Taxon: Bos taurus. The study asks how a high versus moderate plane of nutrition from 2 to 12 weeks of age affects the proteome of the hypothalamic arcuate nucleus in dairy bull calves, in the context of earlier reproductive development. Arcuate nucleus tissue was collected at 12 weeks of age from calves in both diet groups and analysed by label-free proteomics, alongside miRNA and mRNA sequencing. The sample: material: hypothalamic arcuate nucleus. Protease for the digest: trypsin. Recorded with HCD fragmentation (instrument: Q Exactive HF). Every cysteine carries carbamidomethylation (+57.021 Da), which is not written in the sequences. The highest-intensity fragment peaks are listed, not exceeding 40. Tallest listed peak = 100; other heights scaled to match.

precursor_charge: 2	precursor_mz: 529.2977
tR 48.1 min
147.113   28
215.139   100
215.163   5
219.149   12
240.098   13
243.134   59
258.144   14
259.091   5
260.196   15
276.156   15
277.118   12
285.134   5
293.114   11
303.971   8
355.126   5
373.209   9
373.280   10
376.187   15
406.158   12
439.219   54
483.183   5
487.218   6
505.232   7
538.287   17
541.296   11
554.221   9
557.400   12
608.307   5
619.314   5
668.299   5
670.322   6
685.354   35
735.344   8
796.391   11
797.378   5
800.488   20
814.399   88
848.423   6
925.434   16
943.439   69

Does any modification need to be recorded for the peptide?
The answer is no.

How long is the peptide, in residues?
The peptide is 9 residues long.

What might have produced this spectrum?
EQDQALLLK (confident)

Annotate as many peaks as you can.
147.113 -> y1 | 260.196 -> y2 | 373.280 -> y3 | 557.400 -> y5 | 800.488 -> y7 | 240.098 -> b2-18 | 355.126 -> b3-18 | 483.183 -> b4-18 | 554.221 -> b5-18

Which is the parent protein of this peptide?
CLIP-associating protein 1 (CLASP1, G3N2Y5), residues 109 to 117.

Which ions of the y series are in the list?
y1, y2, y3, y5 and y7.

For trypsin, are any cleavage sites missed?
No, none.

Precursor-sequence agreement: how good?
Calculated m/z 529.2980 implies an error of -0.6 ppm.